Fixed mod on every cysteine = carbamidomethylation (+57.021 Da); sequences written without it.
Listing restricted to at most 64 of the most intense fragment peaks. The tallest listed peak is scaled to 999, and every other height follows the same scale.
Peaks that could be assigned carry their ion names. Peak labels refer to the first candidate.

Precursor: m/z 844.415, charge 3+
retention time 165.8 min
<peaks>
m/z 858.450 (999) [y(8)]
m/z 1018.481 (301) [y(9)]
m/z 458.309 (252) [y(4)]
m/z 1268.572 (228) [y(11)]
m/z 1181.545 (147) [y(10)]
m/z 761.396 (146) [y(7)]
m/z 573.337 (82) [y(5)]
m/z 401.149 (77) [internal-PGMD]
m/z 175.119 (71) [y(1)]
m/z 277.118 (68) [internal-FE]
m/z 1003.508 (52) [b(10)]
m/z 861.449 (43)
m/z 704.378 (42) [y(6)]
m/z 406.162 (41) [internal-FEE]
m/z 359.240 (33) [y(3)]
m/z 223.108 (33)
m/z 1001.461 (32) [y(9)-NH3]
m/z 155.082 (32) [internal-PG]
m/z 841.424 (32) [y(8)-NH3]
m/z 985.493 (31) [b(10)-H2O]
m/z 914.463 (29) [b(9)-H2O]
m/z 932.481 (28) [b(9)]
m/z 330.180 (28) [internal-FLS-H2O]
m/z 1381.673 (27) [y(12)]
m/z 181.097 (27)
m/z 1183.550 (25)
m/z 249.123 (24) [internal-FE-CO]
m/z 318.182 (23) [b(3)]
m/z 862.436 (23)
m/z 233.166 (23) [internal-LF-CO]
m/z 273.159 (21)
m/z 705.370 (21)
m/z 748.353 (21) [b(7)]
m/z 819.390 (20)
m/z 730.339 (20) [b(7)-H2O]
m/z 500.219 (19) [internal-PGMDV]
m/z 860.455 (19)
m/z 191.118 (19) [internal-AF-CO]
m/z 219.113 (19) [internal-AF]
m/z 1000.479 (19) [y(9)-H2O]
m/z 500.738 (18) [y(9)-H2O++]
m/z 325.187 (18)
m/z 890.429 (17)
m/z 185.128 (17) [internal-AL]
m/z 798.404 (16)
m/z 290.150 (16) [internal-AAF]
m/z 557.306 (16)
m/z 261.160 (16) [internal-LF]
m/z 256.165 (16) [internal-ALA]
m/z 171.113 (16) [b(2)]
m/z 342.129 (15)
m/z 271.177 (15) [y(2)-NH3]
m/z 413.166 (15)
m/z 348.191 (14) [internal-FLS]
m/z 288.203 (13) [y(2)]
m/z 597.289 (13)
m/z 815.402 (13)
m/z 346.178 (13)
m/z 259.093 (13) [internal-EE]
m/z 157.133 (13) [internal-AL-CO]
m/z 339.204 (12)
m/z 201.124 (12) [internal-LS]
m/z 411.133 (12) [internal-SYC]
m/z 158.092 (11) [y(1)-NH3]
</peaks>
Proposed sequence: GLFEETALAAFLSYCPGMDVALR
Confidence: near certain, 99%
Elemental formula: C114H175N27O34S2
Calculated mass: 2530.2236 Da
Bond coverage: 17 of 22
Observed mass: 2530.223 Da
Peptide ends: one end was not made by the enzyme

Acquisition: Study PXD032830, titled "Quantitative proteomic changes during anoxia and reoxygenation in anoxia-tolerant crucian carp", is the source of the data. Sample details: organism: Carassius carassius. The protease here was trypsin. The data come from Q Exactive.